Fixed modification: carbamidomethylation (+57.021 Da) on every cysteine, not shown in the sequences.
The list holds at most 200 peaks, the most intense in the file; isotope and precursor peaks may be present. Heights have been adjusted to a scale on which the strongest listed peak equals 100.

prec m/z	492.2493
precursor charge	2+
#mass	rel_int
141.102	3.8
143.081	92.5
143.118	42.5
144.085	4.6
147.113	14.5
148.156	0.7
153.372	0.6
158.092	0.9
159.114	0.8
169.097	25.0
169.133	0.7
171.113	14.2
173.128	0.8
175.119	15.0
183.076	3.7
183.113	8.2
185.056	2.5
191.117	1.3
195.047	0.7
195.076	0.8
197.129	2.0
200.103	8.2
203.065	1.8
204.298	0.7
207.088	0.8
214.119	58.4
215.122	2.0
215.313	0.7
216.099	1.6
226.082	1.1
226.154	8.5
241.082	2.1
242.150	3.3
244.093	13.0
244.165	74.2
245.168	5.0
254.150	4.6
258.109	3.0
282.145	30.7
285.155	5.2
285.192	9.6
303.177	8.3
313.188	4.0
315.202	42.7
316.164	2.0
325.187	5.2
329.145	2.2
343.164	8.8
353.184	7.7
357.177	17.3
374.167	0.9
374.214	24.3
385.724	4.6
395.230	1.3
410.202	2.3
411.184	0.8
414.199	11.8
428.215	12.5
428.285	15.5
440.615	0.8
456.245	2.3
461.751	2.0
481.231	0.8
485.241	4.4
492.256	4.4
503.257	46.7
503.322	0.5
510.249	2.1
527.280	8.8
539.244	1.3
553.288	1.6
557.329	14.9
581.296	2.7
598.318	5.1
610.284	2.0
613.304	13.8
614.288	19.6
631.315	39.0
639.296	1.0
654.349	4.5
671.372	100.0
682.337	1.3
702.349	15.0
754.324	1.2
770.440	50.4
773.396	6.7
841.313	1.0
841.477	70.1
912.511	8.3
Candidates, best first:
  [Gln->pyro-Glu]-QVAAQEAQR [secure, 99%]
Mods: cyclisation to pyroglutamate on the N-terminus; Formula: C40H66N14O15; Precursor error: +0.9 ppm; Matched intensity: 26%; Bond coverage: 7 of 8; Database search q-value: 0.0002; Source protein: Mitochondrial prohibitin complex protein 2 (phb-2, P50093); Taxon: Caenorhabditis elegans; Observed mass: 982.484 Da
What each peak is:
| m/z | ion |
|---|---|
| 503.257 | y4 |
| 631.315 | y5 |
| 282.145 | b3 |
| 374.214 | y3 |
| 614.288 | y5-NH3 |
| 175.119 | y1 |
| 702.349 | y6 |
| 613.304 | y5-H2O |
| 428.215 | y8-NH3^2+ |
| 343.164 | y6-NH3^2+ |
| 303.177 | y2 |
| 183.113 | a2 |
| 353.184 | b4 |
| 773.396 | y7 |
| 325.187 | a4 |
| 254.150 | a3 |
| 485.241 | y4-H2O |
| 242.150 | int(VAA) |
| 329.145 | int(AQE) |
| 610.284 | b6 |
| 316.164 | y5^2+ |
| 158.092 | y1-NH3 |

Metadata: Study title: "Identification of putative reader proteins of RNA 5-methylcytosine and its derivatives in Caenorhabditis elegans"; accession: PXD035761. The sample analysed here came from Caenorhabditis elegans. Whole-worm lysate pulldown with biotinylated modified RNA baits; TCEP reduction, iodoacetamide alkylation, Lys-C/trypsin digestion, C18 desalting; nano RP-LC (50 cm EASY-Spray C18, 4 h gradient) on Q Exactive, DDA top-15 HCD; MaxQuant, iBAQ. Conditions of this sample: material: whole worm lysate, RNA bait pulldown; time: gravid adult; medium: NGM plates with E. coli HB101. The protein sample was treated with trypsin for digestion. Instrument for these spectra: Q Exactive. Fragments with a clear isotope pattern were recalculated as singly charged ions.